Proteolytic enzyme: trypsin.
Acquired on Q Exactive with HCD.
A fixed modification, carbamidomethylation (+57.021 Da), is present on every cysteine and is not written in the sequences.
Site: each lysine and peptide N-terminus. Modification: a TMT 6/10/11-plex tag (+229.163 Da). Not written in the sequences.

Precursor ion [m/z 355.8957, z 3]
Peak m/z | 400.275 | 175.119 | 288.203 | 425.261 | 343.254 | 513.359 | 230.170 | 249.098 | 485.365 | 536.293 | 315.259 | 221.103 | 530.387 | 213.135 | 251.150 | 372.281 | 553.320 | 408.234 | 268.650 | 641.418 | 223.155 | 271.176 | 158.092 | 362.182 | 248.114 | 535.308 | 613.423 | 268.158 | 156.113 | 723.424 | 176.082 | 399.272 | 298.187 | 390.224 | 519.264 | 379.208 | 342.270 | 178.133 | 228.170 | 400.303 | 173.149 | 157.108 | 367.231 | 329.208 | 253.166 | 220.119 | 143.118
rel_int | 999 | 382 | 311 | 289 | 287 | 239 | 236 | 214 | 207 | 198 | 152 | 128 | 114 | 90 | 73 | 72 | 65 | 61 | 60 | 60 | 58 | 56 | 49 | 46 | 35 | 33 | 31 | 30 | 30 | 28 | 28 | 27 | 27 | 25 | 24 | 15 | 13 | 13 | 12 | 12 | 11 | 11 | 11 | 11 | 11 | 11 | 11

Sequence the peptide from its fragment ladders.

The precursor is at m/z 355.8957, its charge is 3+, and its neutral mass is 1064.665 Da.

y series from the C-terminal end, starting value H2O + H+ (19.018):
y1 175.119: +156.101 = R
y2 288.203: +113.084 = L/I
y3 425.261: +137.058 = H
y4 553.320: +128.059 = Q
y6 723.424: +170.104 = a gap consistent with A + V, or G + L/I
Subtract the last y ion from the whole peptide (MH+): 342.25 = L/I with the terminal +229.16

b series, read from the N-terminus, starting from a proton (1.007):
b1 343.254: +342.247 = L/I with the terminal +229.16
b2 400.275: +57.021 = G
b3 513.359: +113.084 = L/I
b4 641.418: +128.059 = Q
Last b -> MH+ - H2O (whole peptide): 406.24 = residues not identified by this step

Peptide match LGLQHLR; calc. mass 1064.666 Da. These steps cannot tell L from I.

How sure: confident
Ions assigned: y1-H2O 157.108; y1-NH3 158.092; y1 175.119; y3^2 213.135; int HL-CO 223.155; tag ion 230.170; int HL 251.150; y4-NH3^2 268.650; y2-NH3 271.176; y2 288.203; a1 315.259; b1 343.254; a2 372.281; int LQH 379.208; b2 400.275; y3-NH3 408.234; y3 425.261; a3 485.365; b3 513.359; y4-H2O 535.308; y4-NH3 536.293; y4 553.320; a4 613.423; b4 641.418; y6 723.424